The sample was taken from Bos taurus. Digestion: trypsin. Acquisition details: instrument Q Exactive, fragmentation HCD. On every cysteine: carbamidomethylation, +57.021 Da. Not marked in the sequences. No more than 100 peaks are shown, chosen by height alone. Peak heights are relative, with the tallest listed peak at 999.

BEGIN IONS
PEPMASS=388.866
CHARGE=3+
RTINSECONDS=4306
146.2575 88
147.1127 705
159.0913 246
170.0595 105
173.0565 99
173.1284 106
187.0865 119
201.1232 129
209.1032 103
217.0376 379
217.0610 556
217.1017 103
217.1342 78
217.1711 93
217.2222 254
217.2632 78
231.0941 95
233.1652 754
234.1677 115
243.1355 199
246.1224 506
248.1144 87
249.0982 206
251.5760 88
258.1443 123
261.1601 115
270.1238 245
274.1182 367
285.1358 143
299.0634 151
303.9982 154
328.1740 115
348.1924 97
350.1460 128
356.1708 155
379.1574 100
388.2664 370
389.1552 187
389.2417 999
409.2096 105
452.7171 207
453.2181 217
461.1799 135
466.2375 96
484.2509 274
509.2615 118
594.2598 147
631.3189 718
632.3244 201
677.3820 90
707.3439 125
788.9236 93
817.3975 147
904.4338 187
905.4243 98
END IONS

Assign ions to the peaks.
* 147.1127 = y1 +K
* 484.2509 = y4 +HAE
* 631.3189 = y5 +F
* 817.3975 = y6 +W
* 904.4338 = y7 +S
* 452.7171 = y7(2+)
* 509.2615 = y8(2+) +L
* 261.1601 = b2 +FL
* 348.1924 = b3 +S
* 258.1443 = y2-18
* 466.2375 = y4-18
* 233.1652 = a2
* 356.1708 = FHA internal
* 159.0913 = imm. W
* 234.1677 = a2+i
* 453.2181 = y7(2+)+i
* 632.3244 = y5+i

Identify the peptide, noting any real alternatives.
* FLSWFHAEK (0.99)

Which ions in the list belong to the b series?
b2 and b3.